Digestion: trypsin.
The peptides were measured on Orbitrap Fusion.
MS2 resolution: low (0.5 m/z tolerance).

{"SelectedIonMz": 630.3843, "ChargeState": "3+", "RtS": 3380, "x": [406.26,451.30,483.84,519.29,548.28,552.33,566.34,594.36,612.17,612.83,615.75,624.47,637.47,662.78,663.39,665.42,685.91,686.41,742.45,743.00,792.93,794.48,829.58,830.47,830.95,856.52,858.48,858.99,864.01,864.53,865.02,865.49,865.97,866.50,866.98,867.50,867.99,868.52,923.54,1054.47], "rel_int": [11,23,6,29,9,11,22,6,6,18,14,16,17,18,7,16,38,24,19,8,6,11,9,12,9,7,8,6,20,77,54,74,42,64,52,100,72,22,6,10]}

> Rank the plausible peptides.
[+304.2071]-TLPPPREELTK[+304.2071] (confidence 0.99)

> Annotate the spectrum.
406.26 = b1, 451.30 = y1, 483.84 = b6(2+), 519.29 = b2, 548.28 = b7(2+), 552.33 = y2, 612.83 = b8(2+), 624.47 = precursor-H2O(3+), 637.47 = y8(2+), 665.42 = y3, 685.91 = y9(2+), 742.45 = y10(2+), 794.48 = y4, 923.54 = y5

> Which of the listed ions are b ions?
b1, b2, b6, b7 and b8.

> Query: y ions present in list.
y1, y2, y3, y4, y5, y8, y9 and y10.